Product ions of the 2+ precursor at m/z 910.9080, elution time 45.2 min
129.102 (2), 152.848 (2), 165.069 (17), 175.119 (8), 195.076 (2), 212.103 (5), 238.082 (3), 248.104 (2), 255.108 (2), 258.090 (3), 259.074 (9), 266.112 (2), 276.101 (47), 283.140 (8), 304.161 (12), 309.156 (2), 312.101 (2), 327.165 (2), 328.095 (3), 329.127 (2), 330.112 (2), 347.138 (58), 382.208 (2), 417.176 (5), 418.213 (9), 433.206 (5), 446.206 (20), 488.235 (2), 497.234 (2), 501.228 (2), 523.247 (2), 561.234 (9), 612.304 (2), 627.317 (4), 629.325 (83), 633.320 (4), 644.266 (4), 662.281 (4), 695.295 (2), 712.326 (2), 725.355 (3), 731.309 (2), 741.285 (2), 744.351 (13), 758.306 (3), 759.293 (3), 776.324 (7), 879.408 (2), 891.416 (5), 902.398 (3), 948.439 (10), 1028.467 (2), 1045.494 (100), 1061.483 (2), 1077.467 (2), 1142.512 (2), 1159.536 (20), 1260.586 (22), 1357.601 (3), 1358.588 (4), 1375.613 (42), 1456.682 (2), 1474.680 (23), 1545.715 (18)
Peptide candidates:
  M[Oxidation]QAVDTNPGFDPVEER	0.99
Formula: C76H117N21O29S
Theoretical neutral mass: 1819.8047 Da
Mass error: -1.8 ppm
Organism: Paracoccus denitrificans
Residues whose order the peaks leave open: M1-Q2, P12-V13
Annotated peaks: 175.119 y1, 212.103 b2-CH4SO, 248.104 a2, 258.090 b2-H2O, 259.074 b2-NH3, 276.101 b2, 283.140 b3-CH4SO, 304.161 y2, 329.127 b3-H2O, 330.112 b3-NH3, 347.138 b3, 382.208 b4-CH4SO, 417.176 int. PGFD, 418.213 a4, 433.206 y3, 446.206 b4, 497.234 b5-CH4SO, 523.247 y9²⁺, 561.234 b5, 612.304 y5-NH3, 629.325 y5, 644.266 b6-H2O, 662.281 b6, 712.326 b7-CH4SO, 744.351 y6, 758.306 b7-H2O, 759.293 b7-NH3, 776.324 b7, 891.416 y7, 902.398 p-NH3²⁺, 948.439 y8, 1028.467 y9-NH3, 1045.494 y9, 1077.467 b10, 1142.512 y10-NH3, 1159.536 y10, 1260.586 y11, 1357.601 y12-H2O, 1358.588 y12-NH3, 1375.613 y12, 1456.682 y13-H2O, 1474.680 y13, 1545.715 y14

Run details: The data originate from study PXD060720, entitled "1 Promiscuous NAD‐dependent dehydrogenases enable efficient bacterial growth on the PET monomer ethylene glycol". The sample material stems from Paracoccus denitrificans SD1. Recorded for this sample: material: cells. Digestion: trypsin. MS/MS on Orbitrap Exploris 480, fragmentation by HCD.